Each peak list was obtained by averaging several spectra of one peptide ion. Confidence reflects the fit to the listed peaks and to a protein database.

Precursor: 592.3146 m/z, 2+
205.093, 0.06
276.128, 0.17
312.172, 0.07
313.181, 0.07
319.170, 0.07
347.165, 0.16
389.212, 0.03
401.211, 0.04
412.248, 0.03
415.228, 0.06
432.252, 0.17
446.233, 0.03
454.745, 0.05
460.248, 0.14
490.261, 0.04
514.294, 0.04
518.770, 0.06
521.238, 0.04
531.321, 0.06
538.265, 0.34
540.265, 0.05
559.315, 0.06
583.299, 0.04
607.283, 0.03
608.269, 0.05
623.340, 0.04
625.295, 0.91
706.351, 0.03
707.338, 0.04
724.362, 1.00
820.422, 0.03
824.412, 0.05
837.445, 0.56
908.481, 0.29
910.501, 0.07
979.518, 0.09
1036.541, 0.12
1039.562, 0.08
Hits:
- FGAALVSPEHR: 99%
PTMs: none
Explained intensity: 91%
Ions assigned: y2 (312.172), y4 (538.265), y5 (625.295), y6 (724.362), y7 (837.445), y8 (908.481), y8^2 (454.745), y9 (979.518), y9^2 (490.261), y10 (1036.541), y10^2 (518.770), b2 (205.093), b3 (276.128), b4 (347.165), b5 (460.248), b6 (559.315), y4-NH3 (521.238), y5-H2O (607.283), y5-NH3 (608.269), y6-H2O (706.351), y6-NH3 (707.338), y7-NH3 (820.422), y8-NH3^2 (446.233), a4 (319.170), a5 (432.252), a6 (531.321), parent-H2O^2 (583.299), internal GAAL (313.181)

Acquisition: The sample material stems from Zea mays. The fragmentation method was CID.